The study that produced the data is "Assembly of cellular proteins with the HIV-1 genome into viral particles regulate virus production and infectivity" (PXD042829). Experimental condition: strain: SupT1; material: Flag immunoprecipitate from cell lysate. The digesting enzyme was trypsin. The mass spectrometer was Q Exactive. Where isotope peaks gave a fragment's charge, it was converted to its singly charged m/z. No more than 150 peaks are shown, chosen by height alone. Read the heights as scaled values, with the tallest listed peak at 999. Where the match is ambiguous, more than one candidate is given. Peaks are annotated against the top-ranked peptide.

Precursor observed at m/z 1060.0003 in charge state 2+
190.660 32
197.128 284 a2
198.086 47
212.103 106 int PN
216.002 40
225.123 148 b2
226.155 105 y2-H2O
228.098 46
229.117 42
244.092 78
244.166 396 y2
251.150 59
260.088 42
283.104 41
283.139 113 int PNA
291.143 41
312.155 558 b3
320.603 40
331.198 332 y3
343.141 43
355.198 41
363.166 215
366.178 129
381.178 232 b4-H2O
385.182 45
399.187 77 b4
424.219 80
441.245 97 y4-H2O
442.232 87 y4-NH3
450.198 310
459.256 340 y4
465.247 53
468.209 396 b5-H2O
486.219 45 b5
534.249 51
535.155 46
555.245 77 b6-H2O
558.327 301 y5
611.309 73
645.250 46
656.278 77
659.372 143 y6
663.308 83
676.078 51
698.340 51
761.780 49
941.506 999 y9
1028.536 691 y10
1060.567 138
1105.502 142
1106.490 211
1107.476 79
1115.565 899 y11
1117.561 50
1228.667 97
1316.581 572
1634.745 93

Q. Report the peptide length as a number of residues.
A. It contains 21 residues.

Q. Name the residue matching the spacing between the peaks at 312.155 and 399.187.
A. It works out to 87.032, which fits serine (S) (residue mass 87.032).

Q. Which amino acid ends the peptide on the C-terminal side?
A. Lysine, symbol K.

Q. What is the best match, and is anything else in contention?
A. (-17.03)-QISSSSTGC(+57.02)LSSPNATVQSPK [near certain, 99%]

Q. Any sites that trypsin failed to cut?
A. No site was missed.